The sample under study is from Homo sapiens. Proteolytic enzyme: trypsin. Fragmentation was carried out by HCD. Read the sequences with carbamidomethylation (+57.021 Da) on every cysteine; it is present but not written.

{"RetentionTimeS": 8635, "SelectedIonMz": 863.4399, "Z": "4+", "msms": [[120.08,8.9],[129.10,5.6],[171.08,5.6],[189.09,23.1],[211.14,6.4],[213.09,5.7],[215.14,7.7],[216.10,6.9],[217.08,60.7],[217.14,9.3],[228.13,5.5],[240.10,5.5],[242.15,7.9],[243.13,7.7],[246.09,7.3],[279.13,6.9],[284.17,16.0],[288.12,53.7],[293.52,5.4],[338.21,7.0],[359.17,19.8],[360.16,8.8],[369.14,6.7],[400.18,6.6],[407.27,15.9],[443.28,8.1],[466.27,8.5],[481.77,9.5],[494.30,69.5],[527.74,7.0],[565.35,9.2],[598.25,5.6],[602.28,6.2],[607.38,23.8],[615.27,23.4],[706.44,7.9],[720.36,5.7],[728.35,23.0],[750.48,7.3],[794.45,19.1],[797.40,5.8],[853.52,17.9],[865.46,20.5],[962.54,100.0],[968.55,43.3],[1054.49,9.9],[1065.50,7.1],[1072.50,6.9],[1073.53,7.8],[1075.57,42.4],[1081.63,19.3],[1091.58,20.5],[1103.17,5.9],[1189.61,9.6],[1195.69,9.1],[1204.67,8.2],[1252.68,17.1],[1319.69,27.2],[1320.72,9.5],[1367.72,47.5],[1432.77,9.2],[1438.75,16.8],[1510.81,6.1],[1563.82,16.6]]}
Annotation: y2+ +HK 284.17; y4+ +PL 494.30; y5+ +A 565.35; y8+ +SAA 794.45; y10+ +PA 962.54; y10++ 481.77; y11+ +E 1091.58; y12+ +L 1204.67; y13+ +D 1319.69; y14+ +L 1432.77; y15+ +M 1563.82; y22++ 1189.61; b6+ 615.27; b7+ +I 728.35; b10+ +EQS 1072.50; y1-H2O+ 129.10; b6-NH3+ 598.25; b10-H2O+ 1054.49; LNM internal 359.17; MLD internal 360.16
ID: AASQQEIEQSIETLNMLMLDLEPASAAAPLHK picked at isotope +1
Conf.: 0.90
Calculated monoisotopic mass: 3448.7218 Da | Taxon: Homo sapiens | Neutral mass: 3449.730 Da (M+1 peak)